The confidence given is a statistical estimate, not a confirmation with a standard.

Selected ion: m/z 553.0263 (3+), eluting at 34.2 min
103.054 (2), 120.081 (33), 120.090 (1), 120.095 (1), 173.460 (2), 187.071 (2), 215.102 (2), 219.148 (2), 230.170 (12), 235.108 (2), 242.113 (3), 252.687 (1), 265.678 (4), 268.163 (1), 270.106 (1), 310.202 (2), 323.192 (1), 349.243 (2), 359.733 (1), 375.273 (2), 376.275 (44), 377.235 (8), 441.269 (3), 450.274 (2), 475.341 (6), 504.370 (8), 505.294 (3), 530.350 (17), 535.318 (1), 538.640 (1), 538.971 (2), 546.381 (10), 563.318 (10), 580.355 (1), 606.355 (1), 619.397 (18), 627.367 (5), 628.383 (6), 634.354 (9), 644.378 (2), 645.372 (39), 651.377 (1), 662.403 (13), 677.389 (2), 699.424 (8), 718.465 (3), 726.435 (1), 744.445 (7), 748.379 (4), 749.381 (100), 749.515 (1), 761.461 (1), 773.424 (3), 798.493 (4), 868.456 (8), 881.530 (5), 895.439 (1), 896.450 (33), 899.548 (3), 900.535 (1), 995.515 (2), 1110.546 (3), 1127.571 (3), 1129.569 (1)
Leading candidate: (tmt)-AVLDAVTLVAVK(tmt), 99%
PTMs: a TMT 6/10/11-plex tag on the N-terminus and a TMT 6/10/11-plex tag on K12 | Calculated mass: 1656.0591 Da | Precursor error: -1.2 ppm | Neutral mass: 1656.057 Da | Stretches of unproven order: A1-D4, L8-V9
What each peak is: 230.17 is whole tag, 376.28 is y1, 475.34 is y2, 546.38 is y3, 628.38 is b4, 699.42 is b5, 798.49 is b6, 881.53 is b7-H2O, 899.55 is b7

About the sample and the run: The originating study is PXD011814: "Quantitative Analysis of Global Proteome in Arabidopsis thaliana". The sample derives from Arabidopsis thaliana. Sample details: material: seedling. Protein cleavage by trypsin. Data were collected with HCD fragmentation on Q Exactive.